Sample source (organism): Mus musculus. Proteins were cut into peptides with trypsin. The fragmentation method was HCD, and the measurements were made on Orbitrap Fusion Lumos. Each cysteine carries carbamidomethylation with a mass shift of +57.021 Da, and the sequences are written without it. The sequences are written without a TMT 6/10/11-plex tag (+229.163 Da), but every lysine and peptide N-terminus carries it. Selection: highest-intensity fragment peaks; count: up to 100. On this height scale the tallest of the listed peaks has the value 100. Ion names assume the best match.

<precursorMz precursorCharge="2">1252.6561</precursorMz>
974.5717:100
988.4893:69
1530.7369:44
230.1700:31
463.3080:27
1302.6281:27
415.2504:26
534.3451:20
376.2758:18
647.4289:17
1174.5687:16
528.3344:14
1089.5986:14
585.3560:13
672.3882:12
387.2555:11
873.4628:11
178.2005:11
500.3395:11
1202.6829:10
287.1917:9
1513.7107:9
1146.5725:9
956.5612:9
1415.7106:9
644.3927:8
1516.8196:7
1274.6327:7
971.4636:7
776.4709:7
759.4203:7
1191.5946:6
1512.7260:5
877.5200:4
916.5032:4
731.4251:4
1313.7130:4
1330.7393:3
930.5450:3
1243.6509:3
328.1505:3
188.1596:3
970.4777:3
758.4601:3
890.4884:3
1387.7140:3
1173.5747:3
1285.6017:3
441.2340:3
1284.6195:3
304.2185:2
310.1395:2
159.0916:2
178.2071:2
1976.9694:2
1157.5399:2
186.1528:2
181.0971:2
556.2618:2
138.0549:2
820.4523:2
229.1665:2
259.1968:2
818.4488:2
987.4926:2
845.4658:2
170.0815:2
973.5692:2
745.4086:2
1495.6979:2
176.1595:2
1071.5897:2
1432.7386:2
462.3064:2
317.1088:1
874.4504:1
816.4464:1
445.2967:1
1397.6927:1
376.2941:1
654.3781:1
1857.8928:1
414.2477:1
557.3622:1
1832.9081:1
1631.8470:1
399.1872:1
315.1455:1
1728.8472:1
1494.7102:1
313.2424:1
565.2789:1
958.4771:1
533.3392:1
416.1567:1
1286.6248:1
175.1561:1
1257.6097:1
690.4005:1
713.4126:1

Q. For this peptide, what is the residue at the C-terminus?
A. That is lysine (K).

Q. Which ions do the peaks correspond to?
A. y(1) = 376.2758; y(2) = 463.3080; y(3) = 534.3451; y(4) = 647.4289; y(5) = 776.4709; y(6) = 877.5200; y(7) = 974.5717; y(8) = 1089.5986; y(9) = 1202.6829; y(10) = 1330.7393; y(11) = 1516.8196; y(12) = 1631.8470; y(14) = 1832.9081; y(16) = 1976.9694; b(1) = 287.1917; b(2) = 415.2504; b(3) = 528.3344; b(4) = 585.3560; b(5) = 672.3882; b(6) = 759.4203; b(7) = 873.4628; b(8) = 988.4893; b(9) = 1174.5687; b(10) = 1302.6281; b(11) = 1415.7106; b(12) = 1530.7369; b(14) = 1728.8472; b(15) = 1857.8928; y(2)-H2O = 445.2967; y(5)-H2O = 758.4601; y(7)-H2O = 956.5612; y(8)-H2O = 1071.5897; y(10)-NH3 = 1313.7130; b(5)-H2O = 654.3781; b(8)-H2O = 970.4777; b(8)-NH3 = 971.4636; b(9)-NH3 = 1157.5399; b(10)-H2O = 1284.6195; b(10)-NH3 = 1285.6017; b(11)-H2O = 1397.6927; b(12)-H2O = 1512.7260; b(12)-NH3 = 1513.7107; a(1) = 259.1968; a(2) = 387.2555; a(3) = 500.3395; a(4) = 557.3622; a(5) = 644.3927; a(6) = 731.4251; a(7) = 845.4658; a(9) = 1146.5725; a(10) = 1274.6327; a(11) = 1387.7140; p-H2O²⁺ = 1243.6509; internal PTE-H2O = 310.1395; internal WQ = 315.1455; internal SND = 317.1088; internal PTE = 328.1505; internal NDW = 416.1567; internal PTEL = 441.2340; imm. W = 159.0916; whole tag = 230.1700

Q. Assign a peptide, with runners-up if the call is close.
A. GQLGSSNDWQLDPTELASK 99%

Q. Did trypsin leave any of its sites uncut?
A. No.

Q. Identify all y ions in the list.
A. y1, y2, y3, y4, y5, y6, y7, y8, y9, y10, y11, y12, y14 and y16.

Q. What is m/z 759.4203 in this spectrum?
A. The m/z 759.4203 peak is b(6), meaning the first 6 residues (GQLGSS), charge 1+.

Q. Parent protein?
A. Kynurenine--oxoglutarate transaminase 1 (Kyat1, Q8BTY1), residues 152 to 170.